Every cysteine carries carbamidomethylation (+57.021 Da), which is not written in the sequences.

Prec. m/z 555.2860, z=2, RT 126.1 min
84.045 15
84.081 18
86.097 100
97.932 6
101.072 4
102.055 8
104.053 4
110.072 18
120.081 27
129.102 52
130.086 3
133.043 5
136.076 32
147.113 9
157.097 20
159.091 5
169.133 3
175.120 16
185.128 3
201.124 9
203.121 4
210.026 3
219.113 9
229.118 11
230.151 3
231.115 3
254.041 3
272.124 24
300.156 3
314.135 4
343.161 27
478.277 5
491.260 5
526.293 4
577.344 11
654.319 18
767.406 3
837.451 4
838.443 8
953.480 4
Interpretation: (carb)-LDAIYGTWK (good, 90%)
Formula: C52H76N12O15 | Explained intensity: 65% | Backbone bonds with an ion: 6 of 8 | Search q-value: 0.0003
Explained peaks:
84.081,imm(K-NH3)
86.097,imm(L/I)
129.102,a1
130.086,y1-NH3
136.076,imm(Y)
147.113,y1
157.097,b1
159.091,imm(W)
185.128,AI internal
272.124,b2
300.156,DAI internal
343.161,b3
491.260,y4
654.319,y5
767.406,y6
838.443,y7
953.480,y8

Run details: Taxonomy: Nematostella vectensis. Digestion protease: trypsin. Acquisition details: instrument Q Exactive, fragmentation HCD.